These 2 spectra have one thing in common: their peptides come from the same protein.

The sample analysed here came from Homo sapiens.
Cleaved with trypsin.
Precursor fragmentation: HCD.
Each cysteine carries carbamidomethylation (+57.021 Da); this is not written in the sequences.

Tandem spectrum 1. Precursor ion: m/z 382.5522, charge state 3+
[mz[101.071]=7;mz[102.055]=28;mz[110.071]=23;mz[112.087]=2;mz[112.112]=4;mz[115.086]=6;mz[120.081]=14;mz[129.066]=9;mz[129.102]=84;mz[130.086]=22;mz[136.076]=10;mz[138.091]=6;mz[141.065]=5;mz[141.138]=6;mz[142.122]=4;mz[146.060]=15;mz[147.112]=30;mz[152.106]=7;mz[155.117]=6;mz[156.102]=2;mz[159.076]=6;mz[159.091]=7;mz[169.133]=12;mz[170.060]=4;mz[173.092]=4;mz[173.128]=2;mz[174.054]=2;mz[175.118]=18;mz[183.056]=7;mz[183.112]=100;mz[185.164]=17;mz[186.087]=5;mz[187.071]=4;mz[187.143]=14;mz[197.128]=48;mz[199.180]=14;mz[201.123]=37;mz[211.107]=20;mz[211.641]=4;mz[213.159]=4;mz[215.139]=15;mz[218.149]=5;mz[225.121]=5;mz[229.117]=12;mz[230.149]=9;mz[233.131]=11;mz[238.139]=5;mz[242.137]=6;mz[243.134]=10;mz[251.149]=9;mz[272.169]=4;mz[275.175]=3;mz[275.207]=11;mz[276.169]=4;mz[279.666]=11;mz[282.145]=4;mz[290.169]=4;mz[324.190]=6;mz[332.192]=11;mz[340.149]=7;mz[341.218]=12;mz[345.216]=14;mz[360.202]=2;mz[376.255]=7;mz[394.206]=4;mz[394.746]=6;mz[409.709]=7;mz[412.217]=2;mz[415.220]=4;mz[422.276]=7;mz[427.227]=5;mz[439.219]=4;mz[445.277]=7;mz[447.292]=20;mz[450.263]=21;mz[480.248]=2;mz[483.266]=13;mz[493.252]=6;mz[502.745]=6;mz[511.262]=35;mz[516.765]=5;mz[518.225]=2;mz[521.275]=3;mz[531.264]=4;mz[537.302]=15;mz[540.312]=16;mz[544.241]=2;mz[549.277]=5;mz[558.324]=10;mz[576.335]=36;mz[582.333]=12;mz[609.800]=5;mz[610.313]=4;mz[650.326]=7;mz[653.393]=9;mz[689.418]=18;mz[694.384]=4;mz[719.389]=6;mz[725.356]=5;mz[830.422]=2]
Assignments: 147.112: y1 +K | 275.207: y2 +K | 376.255: y3 +T | 447.292: y4 +A | 576.335: y5 +E | 689.418: y6 +I | 345.216: y6^2 | 394.746: y7^2 +V | 229.117: b2 +EV | 129.102: y1-18 | 130.086: y1-17 | 558.324: y5-18 | 279.666: y5-18^2 | 450.263: y8-18^2 | 211.107: b2-18 | 340.149: b3-18 | 439.219: b4-18 | 102.055: a1 | 201.123: a2 | 415.220: int(IEAT)
Shortlist: {"EVEVIEATKK": 0.99}

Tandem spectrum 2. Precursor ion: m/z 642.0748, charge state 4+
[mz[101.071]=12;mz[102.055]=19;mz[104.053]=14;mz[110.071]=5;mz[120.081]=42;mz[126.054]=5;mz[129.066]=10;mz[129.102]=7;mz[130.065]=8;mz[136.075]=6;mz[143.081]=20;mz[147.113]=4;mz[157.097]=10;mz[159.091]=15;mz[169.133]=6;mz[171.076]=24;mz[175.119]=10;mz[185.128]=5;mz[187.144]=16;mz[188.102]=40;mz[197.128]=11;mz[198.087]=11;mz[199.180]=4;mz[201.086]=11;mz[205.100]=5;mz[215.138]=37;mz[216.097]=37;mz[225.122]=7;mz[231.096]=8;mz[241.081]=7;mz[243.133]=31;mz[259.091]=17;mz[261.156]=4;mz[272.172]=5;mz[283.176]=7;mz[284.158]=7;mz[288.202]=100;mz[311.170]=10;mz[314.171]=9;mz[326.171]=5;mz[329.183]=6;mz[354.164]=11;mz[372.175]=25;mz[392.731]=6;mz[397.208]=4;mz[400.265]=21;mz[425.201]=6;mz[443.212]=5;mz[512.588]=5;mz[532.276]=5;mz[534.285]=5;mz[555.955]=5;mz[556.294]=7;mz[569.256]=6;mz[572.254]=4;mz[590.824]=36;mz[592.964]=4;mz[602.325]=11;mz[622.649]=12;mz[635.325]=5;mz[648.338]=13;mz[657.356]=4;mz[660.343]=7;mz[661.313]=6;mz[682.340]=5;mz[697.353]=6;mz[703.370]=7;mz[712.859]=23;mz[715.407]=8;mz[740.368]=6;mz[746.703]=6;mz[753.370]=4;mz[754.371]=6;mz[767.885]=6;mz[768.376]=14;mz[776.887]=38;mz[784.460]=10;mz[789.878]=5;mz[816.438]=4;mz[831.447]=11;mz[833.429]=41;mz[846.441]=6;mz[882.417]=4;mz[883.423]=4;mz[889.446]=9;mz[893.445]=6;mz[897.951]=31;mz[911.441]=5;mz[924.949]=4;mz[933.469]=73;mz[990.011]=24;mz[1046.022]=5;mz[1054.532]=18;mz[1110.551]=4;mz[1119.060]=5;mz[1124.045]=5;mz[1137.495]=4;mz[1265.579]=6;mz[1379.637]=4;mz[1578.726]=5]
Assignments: 175.119: y1 +R | 288.202: y2 +L | 532.276: y4 +ED | 661.313: y5 +E | 534.285: y8^2 +RHL | 590.824: y9^2 +I | 648.338: y10^2 +D | 712.859: y11^2 +E | 776.887: y12^2 +Q | 833.429: y13^2 +L | 555.955: y13^3 | 897.951: y14^2 +E | 933.469: y15^2 +A | 622.649: y15^3 | 990.011: y16^2 +I | 660.343: y16^3 | 1054.532: y17^2 +E | 1119.060: y18^2 +E | 216.097: b2 +NT | 329.183: b3 +L | 893.445: y7-18 | 767.885: y12-18^2 | 768.376: y12-17^2 | 889.446: y14-17^2 | 924.949: y15-17^2 | 1046.022: y17-17^2 | 1110.551: y18-17^2 | 198.087: b2-18 | 311.170: b3-18 | 569.256: b5-18 | 682.340: b6-18 | 753.370: b7-18 | 882.417: b8-18 | 188.102: a2 | 185.128: int(IA) | 187.144: int(TL-28) | 197.128: int(TL-18) | 201.086: int(AE) | 215.138: int(TL) | 225.122: int(LE-18) | 231.096: int(EE-28) | 241.081: int(EE-18) | 243.133: int(LE) | 259.091: int(EE) | 314.171: int(EIA) | 354.164: int(LEE-18) | 372.175: int(LEE) | 443.212: int(EEIA) | 101.071: imm Q | 102.055: imm E | 110.071: imm H | 556.294: y13^3 M+1 | 883.423: b8-18 M+1
Shortlist: {"NTLEEIAELQEDIRHLEEDLR": 0.99}

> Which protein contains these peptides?
Tektin-2 (TEKT2, Q9UIF3).

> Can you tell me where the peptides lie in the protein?
EVEVIEATKK (140-149), NTLEEIAELQEDIRHLEEDLR (285-305).

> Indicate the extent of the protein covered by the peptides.
31 of 430 residues covered (7%).